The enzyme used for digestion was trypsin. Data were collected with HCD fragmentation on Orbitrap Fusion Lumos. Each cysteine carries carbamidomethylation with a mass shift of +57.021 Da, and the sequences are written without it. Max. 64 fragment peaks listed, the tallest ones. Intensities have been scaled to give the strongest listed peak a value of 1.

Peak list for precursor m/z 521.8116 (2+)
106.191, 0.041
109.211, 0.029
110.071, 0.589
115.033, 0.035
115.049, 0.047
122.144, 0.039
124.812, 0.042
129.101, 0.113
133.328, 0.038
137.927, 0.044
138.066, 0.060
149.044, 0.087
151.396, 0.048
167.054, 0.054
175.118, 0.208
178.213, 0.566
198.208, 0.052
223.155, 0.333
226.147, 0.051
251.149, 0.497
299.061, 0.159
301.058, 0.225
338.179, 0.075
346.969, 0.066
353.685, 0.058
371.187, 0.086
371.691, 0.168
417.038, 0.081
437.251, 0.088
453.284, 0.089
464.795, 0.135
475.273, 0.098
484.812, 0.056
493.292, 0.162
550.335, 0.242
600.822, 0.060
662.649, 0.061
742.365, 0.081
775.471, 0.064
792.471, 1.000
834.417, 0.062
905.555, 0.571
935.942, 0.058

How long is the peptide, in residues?
Number of residues: 7.

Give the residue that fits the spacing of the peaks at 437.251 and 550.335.
Spacing 113.084 -> leucine or isoleucine (L/I), residue mass 113.084.

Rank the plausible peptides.
HLK(+114.04)IVYR
Confidence in the match: 99%

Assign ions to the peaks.
110.071 immonium H; 175.118 y1; 223.155 a2; 251.149 b2; 338.179 y2; 437.251 y3; 453.284 y6++; 475.273 b3-H2O; 493.292 b3; 550.335 y4; 792.471 y5; 905.555 y6

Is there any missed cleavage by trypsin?
Zero.

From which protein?
Large ribosomal subunit protein eL37 (RPL37, P61927), residues 66 to 72.